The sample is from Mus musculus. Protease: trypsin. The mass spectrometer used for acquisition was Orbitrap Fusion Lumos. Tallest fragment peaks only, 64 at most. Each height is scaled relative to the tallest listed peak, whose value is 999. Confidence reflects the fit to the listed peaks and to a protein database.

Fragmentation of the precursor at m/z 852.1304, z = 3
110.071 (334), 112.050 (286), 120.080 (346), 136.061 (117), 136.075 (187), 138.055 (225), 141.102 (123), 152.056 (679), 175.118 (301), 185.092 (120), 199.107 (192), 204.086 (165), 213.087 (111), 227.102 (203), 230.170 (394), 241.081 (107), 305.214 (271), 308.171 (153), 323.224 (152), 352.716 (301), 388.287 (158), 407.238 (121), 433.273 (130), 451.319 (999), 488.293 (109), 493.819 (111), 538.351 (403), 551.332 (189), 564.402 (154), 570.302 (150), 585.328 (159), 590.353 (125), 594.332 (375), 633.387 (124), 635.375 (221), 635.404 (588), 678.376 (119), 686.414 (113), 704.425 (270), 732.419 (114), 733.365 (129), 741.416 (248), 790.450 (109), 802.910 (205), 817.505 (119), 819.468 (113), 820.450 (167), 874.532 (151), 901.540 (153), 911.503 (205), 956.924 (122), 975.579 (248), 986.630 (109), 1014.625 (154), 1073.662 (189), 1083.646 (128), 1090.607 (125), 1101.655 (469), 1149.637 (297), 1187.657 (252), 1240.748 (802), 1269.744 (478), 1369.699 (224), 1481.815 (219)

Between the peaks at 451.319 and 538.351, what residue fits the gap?
For a gap of 87.032, the match is serine (S), with residue mass 87.032.

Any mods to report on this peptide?
Yep: a TMTpro tag on the N-terminus, phosphorylation on S15 and a TMTpro tag on K18.

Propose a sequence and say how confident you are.
(+304.21)-RELPTLSPAPDTGLS(+79.97)PSK(+304.21), probability 0.99

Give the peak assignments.
185.092 = internal SP, 199.107 = internal PT, 213.087 = internal PD, 305.214 = tag ion, 352.716 = y4-H3PO4 2+, 451.319 = y1, 488.293 = y7-H3PO4 2+, 538.351 = y2, 551.332 = b7 2+, 590.353 = b2, 594.332 = y9-H3PO4 2+, 635.375 = b9 2+, 635.404 = y3, 678.376 = y11-H3PO4 2+, 686.414 = b3-NH3, 704.425 = y4-H3PO4, 741.416 = b11 2+, 817.505 = y5-H3PO4, 819.468 = precursor-H3PO4 3+, 820.450 = b13 2+, 874.532 = y6-H3PO4, 901.540 = b5, 911.503 = b15-H3PO4 2+, 975.579 = y7-H3PO4, 986.630 = a6, 1014.625 = b6, 1073.662 = a7, 1083.646 = b7-H2O, 1090.607 = y8-H3PO4, 1101.655 = b7, 1187.657 = y9-H3PO4, 1269.744 = b9, 1481.815 = b11

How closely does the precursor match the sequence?
-0.3 ppm, based on a calculated m/z of 852.1306.

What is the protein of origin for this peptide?
Phosphatidylinositol 4-kinase beta (Pi4kb, Q8BKC8), residues 252 to 269.

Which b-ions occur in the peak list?
b2, b5, b6, b7, b9, b11 and b13.